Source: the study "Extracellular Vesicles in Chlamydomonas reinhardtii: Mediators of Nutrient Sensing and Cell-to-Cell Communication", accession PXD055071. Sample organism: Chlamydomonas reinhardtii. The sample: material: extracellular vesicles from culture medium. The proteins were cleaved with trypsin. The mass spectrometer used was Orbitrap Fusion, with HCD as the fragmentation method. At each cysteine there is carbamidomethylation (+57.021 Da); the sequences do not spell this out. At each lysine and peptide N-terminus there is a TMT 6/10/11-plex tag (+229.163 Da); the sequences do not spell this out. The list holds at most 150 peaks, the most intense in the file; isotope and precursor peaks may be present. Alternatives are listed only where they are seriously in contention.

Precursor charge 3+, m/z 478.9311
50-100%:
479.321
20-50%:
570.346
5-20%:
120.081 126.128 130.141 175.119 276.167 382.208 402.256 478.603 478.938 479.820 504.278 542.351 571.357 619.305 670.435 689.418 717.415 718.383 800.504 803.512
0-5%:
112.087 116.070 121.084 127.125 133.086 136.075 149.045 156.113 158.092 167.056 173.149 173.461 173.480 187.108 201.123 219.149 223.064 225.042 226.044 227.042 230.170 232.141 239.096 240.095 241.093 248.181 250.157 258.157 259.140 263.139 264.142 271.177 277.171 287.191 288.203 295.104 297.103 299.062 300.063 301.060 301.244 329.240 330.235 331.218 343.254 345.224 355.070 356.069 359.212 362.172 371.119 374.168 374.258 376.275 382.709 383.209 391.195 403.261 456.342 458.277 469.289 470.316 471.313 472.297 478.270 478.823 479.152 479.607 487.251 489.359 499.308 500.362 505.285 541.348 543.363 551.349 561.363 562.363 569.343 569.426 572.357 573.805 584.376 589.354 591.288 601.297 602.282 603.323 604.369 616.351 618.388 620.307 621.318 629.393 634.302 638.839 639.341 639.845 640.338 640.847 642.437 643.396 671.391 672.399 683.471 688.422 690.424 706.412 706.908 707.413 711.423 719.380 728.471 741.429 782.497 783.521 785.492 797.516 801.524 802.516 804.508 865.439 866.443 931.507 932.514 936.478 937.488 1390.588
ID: TAPAFVDLDTR (near certain, 99%)
Mods: only the fixed ones | Chemical formula: C61[13C]4H104N15[15N]O20 | Calculated mass: 1433.7717 Da | Error: -0.2 ppm | Backbone bonds with an ion: 10 of 10 | Residues whose order the peaks leave open: none
Interpreted peaks: 175.119 [y1+]; 276.167 [y2+]; 391.195 [y3+]; 504.278 [y4+]; 619.305 [y5+]; 865.439 [y7+]; 936.478 [y8+]; 331.218 [b1+]; 402.256 [b2+]; 499.308 [b3+]; 570.346 [b4+]; 717.415 [b5+]; 931.507 [b7+]; 158.092 [y1-NH3+]; 258.157 [y2-H2O+]; 259.140 [y2-NH3+]; 374.168 [y3-NH3+]; 487.251 [y4-NH3+]; 601.297 [y5-H2O+]; 602.282 [y5-NH3+]; 374.258 [a2+]; 471.313 [a3+]; 542.351 [a4+]; 689.418 [a5+]; 362.172 [FVD internal]; 112.087 [immonium R-NH3]; 120.081 [immonium F]; 230.170 [intact tag]; 126.128 [tag reporter]; 127.125 [tag reporter]; 130.141 [tag reporter]; 121.084 [immonium F isotope]; 277.171 [y2+ isotope]; 403.261 [b2+ isotope]; 505.285 [y4+ isotope]; 620.307 [y5+ isotope]; 690.424 [a5+ isotope]; 866.443 [y7+ isotope]; 932.514 [b7+ isotope]; 937.488 [y8+ isotope]